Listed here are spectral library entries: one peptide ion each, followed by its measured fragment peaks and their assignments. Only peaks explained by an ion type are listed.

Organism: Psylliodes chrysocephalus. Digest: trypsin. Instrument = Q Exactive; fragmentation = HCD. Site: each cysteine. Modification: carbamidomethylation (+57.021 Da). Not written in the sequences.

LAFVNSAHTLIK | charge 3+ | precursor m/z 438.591
[
mz:110.07 rel_int:48 id:Imm-H
mz:120.08 rel_int:999 id:Imm-F
mz:129.10 rel_int:192 id:y1-H2O
mz:130.09 rel_int:182 id:y1-NH3
mz:147.11 rel_int:355 id:y1
mz:157.13 rel_int:738 id:a2
mz:185.13 rel_int:448 id:b2
mz:187.14 rel_int:858 id:y3^2
mz:191.12 rel_int:369 id:int. AF-CO
mz:214.12 rel_int:43 id:int. VN
mz:215.14 rel_int:346 id:int. TL
mz:219.11 rel_int:354 id:int. AF
mz:219.15 rel_int:815 id:int. FV-CO
mz:247.14 rel_int:208 id:int. FV
mz:260.20 rel_int:45 id:y2
mz:373.28 rel_int:32 id:y3
mz:385.23 rel_int:32 id:y7^2
mz:433.74 rel_int:84 id:y8-NH3^2
mz:442.25 rel_int:216 id:y8^2
mz:462.24 rel_int:36 id:b9-H2O^2
mz:474.33 rel_int:86 id:y4
mz:483.28 rel_int:56 id:y9-NH3^2
mz:491.79 rel_int:240 id:y9^2
mz:556.31 rel_int:118 id:y10-H2O^2
mz:565.32 rel_int:94 id:y10^2
mz:565.82 rel_int:115 id:y10^2 iso1
mz:600.84 rel_int:32 id:y11^2
mz:611.38 rel_int:109 id:y5
mz:682.42 rel_int:40 id:y6
mz:769.45 rel_int:219 id:y7
mz:865.49 rel_int:41 id:y8-H2O
mz:866.47 rel_int:51 id:y8-NH3
mz:883.50 rel_int:535 id:y8
mz:982.56 rel_int:144 id:y9
]
Conf.: high, 99%

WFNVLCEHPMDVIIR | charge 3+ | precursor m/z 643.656
[
mz:159.09 rel_int:891 id:Imm-W
mz:175.12 rel_int:288 id:y1
mz:288.20 rel_int:76 id:y2
mz:306.16 rel_int:500 id:a2
mz:327.20 rel_int:91 id:int. NVL
mz:334.15 rel_int:192 id:b2
mz:361.19 rel_int:92 id:int. FNV
mz:422.24 rel_int:88 id:y7^2
mz:431.17 rel_int:72 id:b3-NH3
mz:448.20 rel_int:118 id:b3
mz:490.77 rel_int:112 id:y8^2
mz:500.35 rel_int:251 id:y4
mz:540.23 rel_int:83 id:int. LCEH
mz:626.79 rel_int:129 id:y10-NH3^2
mz:635.31 rel_int:355 id:y10^2
mz:637.98 rel_int:91 id:precursor-NH3^3
mz:638.31 rel_int:135 id:precursor-NH3^3 iso1
mz:691.85 rel_int:509 id:y11^2
mz:741.38 rel_int:277 id:y12^2
mz:789.89 rel_int:88 id:y13-NH3^2
mz:798.40 rel_int:450 id:y13^2
mz:843.48 rel_int:999 id:y7
mz:871.94 rel_int:306 id:y14^2
mz:980.54 rel_int:259 id:y8
mz:1109.57 rel_int:160 id:y9
mz:1269.61 rel_int:176 id:y10
mz:1382.69 rel_int:71 id:y11
]
Conf.: high, 99%